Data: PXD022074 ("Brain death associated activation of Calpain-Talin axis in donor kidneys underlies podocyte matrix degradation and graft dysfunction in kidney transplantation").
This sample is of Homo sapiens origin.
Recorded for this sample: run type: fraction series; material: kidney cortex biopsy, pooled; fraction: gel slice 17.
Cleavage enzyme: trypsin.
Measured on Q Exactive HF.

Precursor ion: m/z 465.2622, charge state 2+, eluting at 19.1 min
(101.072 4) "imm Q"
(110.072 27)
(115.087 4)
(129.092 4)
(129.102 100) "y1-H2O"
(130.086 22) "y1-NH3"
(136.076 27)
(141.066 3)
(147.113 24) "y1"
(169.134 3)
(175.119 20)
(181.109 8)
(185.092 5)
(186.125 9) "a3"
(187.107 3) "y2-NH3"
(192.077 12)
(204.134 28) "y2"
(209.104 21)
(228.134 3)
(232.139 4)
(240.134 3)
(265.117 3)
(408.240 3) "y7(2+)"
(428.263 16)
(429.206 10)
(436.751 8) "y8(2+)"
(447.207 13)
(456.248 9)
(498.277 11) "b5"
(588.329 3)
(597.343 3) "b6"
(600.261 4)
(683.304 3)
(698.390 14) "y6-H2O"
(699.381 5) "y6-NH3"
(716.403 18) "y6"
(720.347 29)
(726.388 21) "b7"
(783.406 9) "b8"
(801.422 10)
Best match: GGVQRVEGK
Posterior probability: 99%
Alternatives: n/a
PTMs: none | Formula: C38H68N14O13 | Calculated monoisotopic mass: 928.5090 Da | Matched intensity: 54% | Backbone bonds with an ion: 7 of 8 | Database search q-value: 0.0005 | Organism: Homo sapiens